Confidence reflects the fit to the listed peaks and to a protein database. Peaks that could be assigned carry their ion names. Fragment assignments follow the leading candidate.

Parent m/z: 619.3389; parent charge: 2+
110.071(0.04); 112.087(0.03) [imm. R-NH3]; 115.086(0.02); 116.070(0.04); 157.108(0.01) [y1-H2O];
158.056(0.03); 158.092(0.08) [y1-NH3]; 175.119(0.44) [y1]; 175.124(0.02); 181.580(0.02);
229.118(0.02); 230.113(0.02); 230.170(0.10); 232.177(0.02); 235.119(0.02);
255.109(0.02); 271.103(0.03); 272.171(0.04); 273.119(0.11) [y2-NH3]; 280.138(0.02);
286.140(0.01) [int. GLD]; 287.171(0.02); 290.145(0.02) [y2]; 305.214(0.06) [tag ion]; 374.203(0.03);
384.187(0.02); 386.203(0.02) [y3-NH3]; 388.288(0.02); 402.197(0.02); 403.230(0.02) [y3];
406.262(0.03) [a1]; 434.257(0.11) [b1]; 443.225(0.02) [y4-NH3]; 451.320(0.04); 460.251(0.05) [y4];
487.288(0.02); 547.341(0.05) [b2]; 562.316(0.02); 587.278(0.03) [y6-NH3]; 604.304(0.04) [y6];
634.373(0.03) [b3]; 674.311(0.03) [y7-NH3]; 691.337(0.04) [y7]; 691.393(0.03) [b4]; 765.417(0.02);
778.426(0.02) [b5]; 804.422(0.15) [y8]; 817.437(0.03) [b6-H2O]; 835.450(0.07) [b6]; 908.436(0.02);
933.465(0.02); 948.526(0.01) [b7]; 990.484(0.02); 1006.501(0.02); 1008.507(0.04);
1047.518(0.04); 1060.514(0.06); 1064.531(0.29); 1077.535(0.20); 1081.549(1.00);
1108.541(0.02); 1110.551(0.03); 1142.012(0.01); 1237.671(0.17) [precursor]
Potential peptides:
- [TMTpro]-ELSGSGLDR (confident)
Mods: a TMTpro tag on the N-terminus
Molecular formula: C45[13C]7H89N13[15N]2O19
Theoretical neutral mass: 1236.6635 Da
Error: -0.2 ppm
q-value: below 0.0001
Protein: Conserved oligomeric Golgi complex subunit 8 (Cog8, Q9JJA2)
Protein's organism: Mus musculus
Order not fixed by the main ion series: none

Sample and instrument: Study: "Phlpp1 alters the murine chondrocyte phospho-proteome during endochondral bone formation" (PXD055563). Sample organism: Mus musculus. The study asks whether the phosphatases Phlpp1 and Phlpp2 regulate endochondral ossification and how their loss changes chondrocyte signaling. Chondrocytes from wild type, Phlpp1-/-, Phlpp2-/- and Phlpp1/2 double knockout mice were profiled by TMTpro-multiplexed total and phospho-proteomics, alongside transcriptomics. Conditions of this sample: material: chondrocytes; extract: total protein (unenriched); fraction: 05. The enzyme used for digestion was trypsin. MS instrument: Orbitrap Fusion Lumos.